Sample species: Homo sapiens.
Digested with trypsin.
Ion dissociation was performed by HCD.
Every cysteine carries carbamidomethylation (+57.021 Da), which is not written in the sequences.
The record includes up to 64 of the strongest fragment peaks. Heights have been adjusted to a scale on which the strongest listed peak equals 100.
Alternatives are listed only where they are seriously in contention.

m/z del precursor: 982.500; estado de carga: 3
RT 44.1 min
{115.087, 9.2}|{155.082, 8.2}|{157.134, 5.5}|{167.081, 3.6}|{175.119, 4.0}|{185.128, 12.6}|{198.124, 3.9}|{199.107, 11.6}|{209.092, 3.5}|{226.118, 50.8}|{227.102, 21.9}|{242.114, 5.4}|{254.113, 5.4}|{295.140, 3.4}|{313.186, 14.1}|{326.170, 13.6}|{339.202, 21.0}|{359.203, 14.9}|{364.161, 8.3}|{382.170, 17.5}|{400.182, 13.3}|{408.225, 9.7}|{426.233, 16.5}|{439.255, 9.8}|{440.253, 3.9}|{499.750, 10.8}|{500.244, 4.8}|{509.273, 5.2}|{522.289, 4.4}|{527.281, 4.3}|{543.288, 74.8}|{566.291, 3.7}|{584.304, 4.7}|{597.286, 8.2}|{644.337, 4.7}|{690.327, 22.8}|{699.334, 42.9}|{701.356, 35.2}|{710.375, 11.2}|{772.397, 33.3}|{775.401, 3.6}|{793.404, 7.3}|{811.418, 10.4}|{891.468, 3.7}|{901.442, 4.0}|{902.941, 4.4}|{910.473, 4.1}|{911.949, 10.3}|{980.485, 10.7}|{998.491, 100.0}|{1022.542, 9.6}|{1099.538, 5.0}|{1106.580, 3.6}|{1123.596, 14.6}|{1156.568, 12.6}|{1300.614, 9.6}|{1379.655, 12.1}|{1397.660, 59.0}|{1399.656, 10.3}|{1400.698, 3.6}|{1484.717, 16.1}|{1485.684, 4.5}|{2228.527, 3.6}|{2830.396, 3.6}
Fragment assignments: 175.119 -> y1; 359.203 -> y3; 543.288 -> y5; 644.337 -> y6; 701.356 -> y7; 772.397 -> y8; 901.442 -> y9; 998.491 -> y10; 499.750 -> y10^2; 1099.538 -> y11; 1156.568 -> y12; 1300.614 -> y14; 1397.660 -> y15; 699.334 -> y15^2; 911.949 -> y19^2; 185.128 -> b2; 313.186 -> b3; 584.304 -> b6; 1022.542 -> b10; 1123.596 -> b11; 980.485 -> y10-H2O; 1379.655 -> y15-H2O; 690.327 -> y15-H2O^2; 902.941 -> y19-H2O^2; 566.291 -> b6-H2O; 1106.580 -> b11-NH3; 157.134 -> a2; 155.082 -> internal PG; 198.124 -> internal QP-CO; 199.107 -> internal TP; 209.092 -> internal PE-H2O; 226.118 -> internal QP; 227.102 -> internal PE; 242.114 -> internal SPG; 326.170 -> internal PEV; 339.202 -> internal PQL; 400.182 -> internal QPSS; 426.233 -> internal PQLS; 439.255 -> internal PEVL; 440.253 -> internal LTPQ; 597.286 -> internal PSSPEV
Putative IDs: {"LAQPSSPEVLTPQLSPGSGTPQ[+0.9840]AGTPSPSR": "almost certain"}
Modified residues: deamidation on Q22; Cleavages seen: 17 of 29; Protein: Reticulon-2 (RTN2, O75298); Residues: 194-223; Protein's organism: Homo sapiens; Measured neutral mass: 2944.478 Da; Order taken from the database: L1-A2, P4-S6, P7-L10, P12-S15, G17-S18, P26-S27, P28-S29